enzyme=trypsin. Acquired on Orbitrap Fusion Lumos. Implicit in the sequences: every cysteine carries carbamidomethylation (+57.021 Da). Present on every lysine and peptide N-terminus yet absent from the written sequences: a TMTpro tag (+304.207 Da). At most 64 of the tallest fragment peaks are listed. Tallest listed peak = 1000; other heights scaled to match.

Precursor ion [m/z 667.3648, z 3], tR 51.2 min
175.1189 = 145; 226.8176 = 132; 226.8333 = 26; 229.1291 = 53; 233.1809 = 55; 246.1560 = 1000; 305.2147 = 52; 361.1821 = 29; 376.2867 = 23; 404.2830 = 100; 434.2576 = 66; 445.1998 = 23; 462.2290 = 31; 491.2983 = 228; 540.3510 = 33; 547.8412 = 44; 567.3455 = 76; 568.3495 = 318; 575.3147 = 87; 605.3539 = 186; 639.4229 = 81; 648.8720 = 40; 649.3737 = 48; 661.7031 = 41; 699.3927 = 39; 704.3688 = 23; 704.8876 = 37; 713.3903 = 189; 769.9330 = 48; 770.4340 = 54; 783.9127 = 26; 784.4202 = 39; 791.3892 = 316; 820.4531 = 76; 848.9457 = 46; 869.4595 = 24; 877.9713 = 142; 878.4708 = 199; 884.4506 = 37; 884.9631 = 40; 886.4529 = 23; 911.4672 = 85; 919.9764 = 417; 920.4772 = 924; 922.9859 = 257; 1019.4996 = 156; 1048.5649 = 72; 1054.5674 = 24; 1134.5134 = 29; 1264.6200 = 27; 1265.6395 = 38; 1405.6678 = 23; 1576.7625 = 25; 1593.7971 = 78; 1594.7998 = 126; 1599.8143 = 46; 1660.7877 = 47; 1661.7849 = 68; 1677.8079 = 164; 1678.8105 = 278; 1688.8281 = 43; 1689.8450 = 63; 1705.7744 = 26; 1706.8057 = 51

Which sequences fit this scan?
1) EKDIDSEITDAR	99%

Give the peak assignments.
246.1560 is y2; 791.3892 is y7; 491.2983 is b3²⁺; 878.4708 is b10²⁺+i; 713.3903 is b7²⁺; 605.3539 is b5²⁺; 1019.4996 is y9; 175.1189 is y1; 877.9713 is b10²⁺; 575.3147 is y5; 820.4531 is b9²⁺; 434.2576 is b1; 770.4340 is b8²⁺+i; 229.1291 is y2-NH3; 305.2147 is whole tag; 649.3737 is b6²⁺+i; 769.9330 is b8²⁺; 547.8412 is b4²⁺; 648.8720 is b6²⁺; 784.4202 is y11²⁺+i; 704.8876 is b7-NH3²⁺; 462.2290 is y4; 1134.5134 is y10; 361.1821 is y3; 783.9127 is y11²⁺; 869.4595 is b10-NH3²⁺; 445.1998 is y4-NH3; 704.3688 is y6

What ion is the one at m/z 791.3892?
m/z 791.3892 is y7: the last 7 residues (SEITDAR), charge 1+.

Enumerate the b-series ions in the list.
b1, b3, b4, b5, b6, b7, b8, b9 and b10.

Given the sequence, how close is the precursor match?
Theory gives m/z 667.3646; the error is then +0.3 ppm.